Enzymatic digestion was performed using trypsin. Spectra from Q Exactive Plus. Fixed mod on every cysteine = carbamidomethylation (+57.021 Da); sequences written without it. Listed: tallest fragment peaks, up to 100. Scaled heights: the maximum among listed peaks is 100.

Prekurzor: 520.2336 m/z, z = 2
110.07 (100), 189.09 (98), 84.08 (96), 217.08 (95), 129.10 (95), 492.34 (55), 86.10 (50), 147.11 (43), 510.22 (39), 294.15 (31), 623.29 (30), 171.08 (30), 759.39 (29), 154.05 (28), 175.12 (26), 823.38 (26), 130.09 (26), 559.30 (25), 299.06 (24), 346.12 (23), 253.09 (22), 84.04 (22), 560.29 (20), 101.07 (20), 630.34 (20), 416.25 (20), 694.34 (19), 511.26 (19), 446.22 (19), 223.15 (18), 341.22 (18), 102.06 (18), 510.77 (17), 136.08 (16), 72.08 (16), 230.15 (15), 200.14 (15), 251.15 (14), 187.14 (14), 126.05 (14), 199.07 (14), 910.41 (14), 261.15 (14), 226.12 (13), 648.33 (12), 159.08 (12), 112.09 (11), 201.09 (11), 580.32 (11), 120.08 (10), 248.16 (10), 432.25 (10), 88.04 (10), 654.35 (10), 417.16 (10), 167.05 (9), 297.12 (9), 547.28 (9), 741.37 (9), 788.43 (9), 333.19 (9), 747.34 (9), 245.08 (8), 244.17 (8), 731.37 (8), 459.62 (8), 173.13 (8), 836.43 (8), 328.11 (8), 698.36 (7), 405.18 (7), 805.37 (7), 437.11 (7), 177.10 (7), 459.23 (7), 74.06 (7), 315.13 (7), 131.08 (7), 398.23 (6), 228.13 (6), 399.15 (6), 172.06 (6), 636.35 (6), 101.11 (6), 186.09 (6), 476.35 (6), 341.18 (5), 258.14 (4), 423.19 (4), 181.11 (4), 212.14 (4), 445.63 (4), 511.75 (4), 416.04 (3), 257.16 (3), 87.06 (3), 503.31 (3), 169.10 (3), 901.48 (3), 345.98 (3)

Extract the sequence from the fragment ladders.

Given a precursor m/z of 520.2336 and a charge of 2+, the neutral mass equals 1038.453 Da.

Stepping through the y ions from the C-terminus, beginning from water plus a proton (19.018):
y1 147.11: +128.09 = K
y2 294.15: +147.04 = M(+15.99)
y3 423.19: +129.04 = E
y4 510.22: +87.03 = S
y6 694.34: +184.12 = a gap that fits A + L/I (order open)
y7 823.38: +129.04 = E
From the end of the y ladder to the whole peptide (MH+): 216.08 = a gap that fits D + T, or E + S (order open)

b ions: N-terminus first, starting mass one proton (1.007):
b2 217.08: +216.07 = a gap that fits D + T, or E + S (order open)
b3 346.12: +129.04 = E
b4 417.16: +71.04 = A

Between the cleavages of b 417.16 and y 510.22, by the precursor mass: 113.09 = L/I

Partial sequence: {216.07}EALSEM(+15.99)K. I and L are not distinguished.

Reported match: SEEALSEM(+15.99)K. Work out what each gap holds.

SE weighs 216.075, for the gap of 216.07.
Peptide mass: 1038.454 Da (calculated).

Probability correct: 99%
Explained peaks:
84.04  E-H2O immonium
84.08  K-NH3 immonium
86.10  L/I immonium
101.11  K immonium
102.06  E immonium
129.10  y1-H2O+
130.09  y1-NH3+
147.11  y1+
189.09  a2+
199.07  b2-H2O+
217.08  b2+
230.15  y2-CH4SO+
294.15  y2+
328.11  b3-H2O+
346.12  b3+
399.15  b4-H2O+
405.18  y3-H2O+
417.16  b4+
423.19  y3+
446.22  y4-CH4SO+
510.22  y4+
630.34  y6-CH4SO+
694.34  y6+
759.39  y7-CH4SO+
805.37  y7-H2O+
823.38  y7+
Probably co-isolated: DEM(+15.99)TDVTGR [z=2] - y1+ 175.12, b2+ 245.08, y3+ 333.19, y4+ 432.25, y5+ 547.28, y6+ 648.33